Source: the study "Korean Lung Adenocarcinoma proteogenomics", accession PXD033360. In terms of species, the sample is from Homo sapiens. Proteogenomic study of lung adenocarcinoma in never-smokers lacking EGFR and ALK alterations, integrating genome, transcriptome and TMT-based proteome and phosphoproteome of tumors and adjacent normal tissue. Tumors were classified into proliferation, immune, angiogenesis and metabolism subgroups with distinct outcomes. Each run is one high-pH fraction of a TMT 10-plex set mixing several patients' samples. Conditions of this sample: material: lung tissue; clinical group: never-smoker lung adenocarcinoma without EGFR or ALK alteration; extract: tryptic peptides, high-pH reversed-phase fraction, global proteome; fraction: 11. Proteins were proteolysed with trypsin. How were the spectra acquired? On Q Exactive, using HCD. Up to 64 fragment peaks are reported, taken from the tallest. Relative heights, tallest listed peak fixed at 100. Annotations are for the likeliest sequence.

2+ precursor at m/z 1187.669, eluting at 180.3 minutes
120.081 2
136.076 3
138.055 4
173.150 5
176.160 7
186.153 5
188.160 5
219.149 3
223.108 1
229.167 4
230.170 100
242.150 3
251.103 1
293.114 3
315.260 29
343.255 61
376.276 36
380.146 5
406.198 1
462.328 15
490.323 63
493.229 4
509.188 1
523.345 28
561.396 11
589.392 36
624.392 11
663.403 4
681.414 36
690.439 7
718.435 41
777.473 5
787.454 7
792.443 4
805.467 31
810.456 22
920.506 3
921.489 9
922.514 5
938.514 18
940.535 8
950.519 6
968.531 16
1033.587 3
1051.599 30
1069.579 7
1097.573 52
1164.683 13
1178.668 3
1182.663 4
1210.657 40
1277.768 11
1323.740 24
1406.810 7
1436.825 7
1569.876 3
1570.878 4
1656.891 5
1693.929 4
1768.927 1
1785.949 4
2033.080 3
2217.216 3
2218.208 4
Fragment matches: 120.081 is immonium F | 136.076 is immonium Y | 223.108 is internal SY-CO | 230.170 is cleaved tag | 242.150 is internal LQ | 251.103 is internal SY | 293.114 is internal YE | 315.260 is a1 | 343.255 is b1 | 376.276 is y1 | 380.146 is internal ESY | 406.198 is internal YEL | 462.328 is a2 | 490.323 is b2 | 493.229 is internal SYEL | 509.188 is internal ESYE | 523.345 is y2 | 561.396 is a3 | 589.392 is b3 | 624.392 is y3 | 663.403 is y4-H2O | 681.414 is y4 | 690.439 is a4 | 718.435 is b4 | 777.473 is a5 | 787.454 is b5-H2O | 792.443 is y5-H2O | 805.467 is b5 | 810.456 is y5 | 920.506 is y6-H2O | 921.489 is y6-NH3 | 938.514 is y6 | 940.535 is a6 | 950.519 is b6-H2O | 968.531 is b6 | 1033.587 is y7-H2O | 1051.599 is y7 | 1069.579 is a7 | 1097.573 is b7 | 1164.683 is y8 | 1178.668 is precursor-H2O(2+) | 1182.663 is a8 | 1210.657 is b8 | 1277.768 is y9 | 1323.740 is b9 | 1406.810 is y10 | 1436.825 is b10 | 1569.876 is y11 | 1570.878 is y11+i | 1656.891 is y12 | 1693.929 is b12 | 1768.927 is y13-NH3 | 1785.949 is y13
Call: [TMT6plex]-LFVESYELILQEGTFK[TMT6plex] - 0.99
Modified residues: a TMT 6/10/11-plex tag on the N-terminus and a TMT 6/10/11-plex tag on K16
Chemical formula: C107[13C]8H178N20[15N]2O31
Share of listed intensity explained: 95%
Bond coverage: 15 of 15
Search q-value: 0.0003
Protein match: Mucin-5B (MUC5B, Q9HC84)
Protein positions: 957-972